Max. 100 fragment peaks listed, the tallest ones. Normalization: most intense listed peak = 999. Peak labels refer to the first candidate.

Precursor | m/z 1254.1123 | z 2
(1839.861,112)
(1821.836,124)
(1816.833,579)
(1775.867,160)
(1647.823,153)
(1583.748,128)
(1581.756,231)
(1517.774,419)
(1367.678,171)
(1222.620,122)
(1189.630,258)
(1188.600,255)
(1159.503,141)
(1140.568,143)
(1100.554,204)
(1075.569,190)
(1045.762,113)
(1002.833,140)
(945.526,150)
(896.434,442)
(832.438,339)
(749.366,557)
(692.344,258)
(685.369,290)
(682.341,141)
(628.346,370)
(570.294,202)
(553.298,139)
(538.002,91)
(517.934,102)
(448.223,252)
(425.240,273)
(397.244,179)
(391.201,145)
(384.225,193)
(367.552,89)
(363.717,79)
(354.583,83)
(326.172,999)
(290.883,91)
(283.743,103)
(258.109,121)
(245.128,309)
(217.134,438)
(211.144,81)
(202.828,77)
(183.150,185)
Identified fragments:
391.201  y3 +PM(ox)K
448.223  y4 +G
692.344  y6 +PF
749.366  y7 +G
896.434  y8 +F
1581.756  y14
245.128  b2 +PF
570.294  b5 +PLD
384.225  y4-CH4SO
628.346  y6-CH4SO
685.369  y7-CH4SO
832.438  y8-CH4SO
945.526  y9-CH4SO
1188.600  y11-CH4SO
1517.774  y14-CH4SO
1821.836  y16-NH3
217.134  a2
326.172  internal PLD
425.240  internal PLDV
553.298  internal PLDVQ
682.341  internal PLDVQE
Candidates:
- PFPLDVQESELNEIFGPFGPM(ox)K 90%
Modifications: oxidation on M21
Formula: C116H171N25O35S
Theoretical neutral mass: 2506.2090 Da
Precursor mass error: +0.4 ppm
Bond coverage: 8 of 21
Organism: Saccharomyces cerevisiae
Measured neutral mass: 2506.210 Da
Order taken from the database: P1-F2, P3-D5, V6-E8, S9-I14, P17-F18, P20-K22

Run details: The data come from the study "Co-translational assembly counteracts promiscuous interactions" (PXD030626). The sample was sourced from Saccharomyces cerevisiae. Conditions of this sample: material: affinity pull-down eluate. Protease for the digest: trypsin. Measurements were performed with Orbitrap Fusion Lumos as the instrument. Multiply charged fragments may be listed at their singly charged m/z, since the data were charge-deconvoluted.